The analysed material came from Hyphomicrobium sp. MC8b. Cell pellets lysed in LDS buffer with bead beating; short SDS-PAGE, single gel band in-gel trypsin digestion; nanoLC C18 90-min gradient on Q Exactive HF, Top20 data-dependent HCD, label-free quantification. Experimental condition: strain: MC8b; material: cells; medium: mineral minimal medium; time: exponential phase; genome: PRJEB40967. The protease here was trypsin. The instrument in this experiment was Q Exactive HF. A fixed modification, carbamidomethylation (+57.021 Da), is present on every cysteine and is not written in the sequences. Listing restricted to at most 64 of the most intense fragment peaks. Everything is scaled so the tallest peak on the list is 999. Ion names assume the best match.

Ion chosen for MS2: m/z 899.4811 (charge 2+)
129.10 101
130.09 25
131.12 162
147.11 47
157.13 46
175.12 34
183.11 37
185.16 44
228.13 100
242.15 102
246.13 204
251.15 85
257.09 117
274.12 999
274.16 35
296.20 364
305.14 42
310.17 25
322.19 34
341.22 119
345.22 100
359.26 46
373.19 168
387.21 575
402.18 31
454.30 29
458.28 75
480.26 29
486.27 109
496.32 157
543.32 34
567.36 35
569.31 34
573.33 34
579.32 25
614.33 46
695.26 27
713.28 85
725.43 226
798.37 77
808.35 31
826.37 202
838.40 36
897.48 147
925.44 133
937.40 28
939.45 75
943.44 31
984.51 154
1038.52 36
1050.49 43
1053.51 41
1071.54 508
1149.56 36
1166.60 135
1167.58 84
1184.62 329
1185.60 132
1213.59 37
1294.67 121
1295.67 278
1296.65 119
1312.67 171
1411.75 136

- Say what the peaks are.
  129.10 is y1-H2O; 130.09 is y1-NH3; 147.11 is y1; 228.13 is int(VQ); 242.15 is int(QL); 246.13 is a2; 251.15 is int(HL); 274.12 is b2; 322.19 is int(AHL); 341.22 is int(LVQ); 359.26 is y3; 373.19 is int(CLV); 387.21 is b3; 454.30 is int(LVQL); 458.28 is a4; 486.27 is b4; 496.32 is y4; 567.36 is y5; 614.33 is b5; 725.43 is y7; 897.48 is y9; 984.51 is y10; 1071.54 is y11; 1166.60 is y12-H2O; 1184.62 is y12; 1213.59 is b12-H2O; 1294.67 is y13-H2O; 1295.67 is y13-NH3; 1312.67 is y13; 1411.75 is y14

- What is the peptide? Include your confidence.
  LCLVQLSSGDGTAHLVK
Match confidence: 99%
Alternative assignments: nothing close

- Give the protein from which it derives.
  Ribonuclease D (SAMN04488557_0278, A0A1I7MUC3, Hyphomicrobium facile), residues 39 to 55.

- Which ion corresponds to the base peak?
  That's b2 at m/z 274.12, in other words the first 2 residues (LC), charge 1+.

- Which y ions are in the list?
  y1, y3, y4, y5, y7, y9, y10, y11, y12, y13 and y14.